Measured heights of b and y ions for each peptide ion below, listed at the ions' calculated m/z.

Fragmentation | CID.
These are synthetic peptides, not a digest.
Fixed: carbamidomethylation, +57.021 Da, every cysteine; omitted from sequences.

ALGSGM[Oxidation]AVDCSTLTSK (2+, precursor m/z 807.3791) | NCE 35
(234.145,2) <y2>;(335.193,17) <y3>;
(448.277,7) <y4>;(456.211,2) <y8(2+)>;
(505.745,2) <y9(2+)>;(533.239,4) <b6>;
(541.263,2) <y10(2+)>;(549.324,10) <y5>;
(604.276,6) <b7>;(614.781,1) <y11(2+)>;
(636.356,11) <y6>;(643.292,4) <y12(2+)>;
(686.808,12) <y13(2+)>;(703.344,19) <b8>;
(715.319,46) <y14(2+)>;(771.861,8) <y15(2+)>;
(796.387,26) <y7>;(818.371,5) <b9>;
(911.414,100) <y8>;(978.402,5) <b10>;
(1010.482,37) <y9>;(1065.434,4) <b11>;
(1081.519,34) <y10>;(1166.482,3) <b12>;
(1228.555,9) <y11>;(1279.566,10) <b13>;
(1285.576,13) <y12>;(1372.608,1) <y13>;
(1380.613,5) <b14>;(1429.630,4) <y14>;
(1467.645,3) <b15>

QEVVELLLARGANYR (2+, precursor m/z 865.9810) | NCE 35
(338.182,9) <y2>;(357.177,18) <b3>;
(573.841,77) <y10(2+)>;(580.284,41) <y5>;
(687.896,9) <y12(2+)>;(698.372,9) <b6>;
(736.385,9) <y6>;(737.430,100) <y13(2+)>;
(801.952,18) <y14(2+)>;(807.422,9) <y7>;
(811.456,9) <b7>;(1033.590,5) <y9>;
(1151.678,14) <b10>;(1279.737,5) <b12>;
(1393.780,9) <b13>;(1556.843,18) <b14>

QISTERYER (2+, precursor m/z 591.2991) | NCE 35
(175.119,30) <y1>;(242.150,6) <b2>;
(304.162,6) <y2>;(312.167,30) <y4(2+)>;
(358.190,9) <b6(2+)>;(427.212,6) <y6(2+)>;
(467.225,33) <y3>;(470.728,15) <y7(2+)>;
(504.243,9) <b8(2+)>;(527.270,15) <y8(2+)>;
(559.272,30) <b5>;(623.326,52) <y4>;
(715.373,6) <b6>;(878.437,6) <b7>;
(940.448,12) <y7>;(1007.479,100) <b8>